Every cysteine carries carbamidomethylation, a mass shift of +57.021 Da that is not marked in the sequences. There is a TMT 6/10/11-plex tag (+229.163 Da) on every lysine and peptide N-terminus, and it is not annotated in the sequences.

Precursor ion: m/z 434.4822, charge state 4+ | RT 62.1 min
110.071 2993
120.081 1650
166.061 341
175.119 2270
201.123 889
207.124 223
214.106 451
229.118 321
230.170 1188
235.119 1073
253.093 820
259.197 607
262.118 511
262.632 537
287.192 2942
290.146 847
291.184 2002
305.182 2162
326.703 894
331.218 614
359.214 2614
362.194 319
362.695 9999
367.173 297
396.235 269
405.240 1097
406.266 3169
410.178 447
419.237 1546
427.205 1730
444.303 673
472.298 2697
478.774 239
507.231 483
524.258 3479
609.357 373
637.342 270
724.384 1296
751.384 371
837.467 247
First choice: ELHDLFNLPHDR 0.99
Modified residues: only the fixed ones
Monoisotopic mass: 1733.9052 Da
Share of listed intensity explained: 78%
Cleavages seen: 11 of 11
Observed mass: 1733.900 Da
Order taken from the database: none
Ions assigned: {"imm. H": 110.07, "imm. F": 120.08, "y1": 175.12, "internal DL-CO": 201.12, "internal PH-CO": 207.12, "y3++": 214.11, "internal DL": 229.12, "tag ion": 230.17, "internal PH": 235.12, "internal HD": 253.09, "internal FN": 262.12, "y4++": 262.63, "y2": 290.15, "b3++": 305.18, "a1": 331.22, "b1": 359.21, "b4++": 362.70, "y3-NH3": 410.18, "b5++": 419.24, "y3": 427.21, "a2": 444.30, "b2": 472.30, "y4-NH3": 507.23, "y4": 524.26, "b3": 609.36, "y5": 637.34, "b4": 724.38, "y6": 751.38, "b5": 837.47}

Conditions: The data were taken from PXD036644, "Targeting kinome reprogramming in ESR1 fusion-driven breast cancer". Organisms in this study: Homo sapiens and Mus musculus. Sample details: material: patient-derived xenograft tumor; clinical group: ER-positive breast cancer; fraction: 04. Proteins were cut into peptides with trypsin. The fragmentation method was HCD, and the measurements were made on LTQ Orbitrap.